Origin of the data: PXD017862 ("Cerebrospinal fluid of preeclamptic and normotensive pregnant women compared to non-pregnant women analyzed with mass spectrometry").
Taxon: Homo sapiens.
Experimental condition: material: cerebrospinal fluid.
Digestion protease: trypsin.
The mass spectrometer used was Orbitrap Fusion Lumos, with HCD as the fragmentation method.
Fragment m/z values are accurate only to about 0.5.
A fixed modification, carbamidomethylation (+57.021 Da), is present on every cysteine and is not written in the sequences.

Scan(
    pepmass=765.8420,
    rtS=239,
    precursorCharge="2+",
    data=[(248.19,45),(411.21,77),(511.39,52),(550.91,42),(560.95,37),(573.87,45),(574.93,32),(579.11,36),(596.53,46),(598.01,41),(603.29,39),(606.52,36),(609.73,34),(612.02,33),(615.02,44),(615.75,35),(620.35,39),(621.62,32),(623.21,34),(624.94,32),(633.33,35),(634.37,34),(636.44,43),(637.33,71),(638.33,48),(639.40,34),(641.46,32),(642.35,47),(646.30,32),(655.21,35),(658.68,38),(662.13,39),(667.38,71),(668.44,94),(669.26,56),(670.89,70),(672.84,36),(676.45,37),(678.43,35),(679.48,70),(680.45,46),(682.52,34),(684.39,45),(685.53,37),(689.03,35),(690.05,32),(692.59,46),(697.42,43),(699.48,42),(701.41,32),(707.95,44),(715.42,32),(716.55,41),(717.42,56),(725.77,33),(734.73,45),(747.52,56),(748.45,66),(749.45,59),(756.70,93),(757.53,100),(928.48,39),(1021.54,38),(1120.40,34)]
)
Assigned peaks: 248.19 is y2 | 411.21 is y3 | 550.91 is y10++ | 603.29 is b6 | 715.42 is y13++ | 756.70 is prec-H2O++ | 928.48 is y8 | 1021.54 is b10 | 1120.40 is b11
Top candidate: TAQ(+0.98)EGDHGSHVYTK (0.90)
Modifications: deamidation on Q3; Molecular formula: C64H95N19O25; Monoisotopic mass: 1529.6747 Da; Share of listed intensity explained: 15%; From protein: Alpha-2-macroglobulin (A2M, P01023); Residues: 1134-1147; Observed mass: 1529.669 Da; Residues the ladder does not order: A2-E4, G5-D6, H7-H10, T13-K14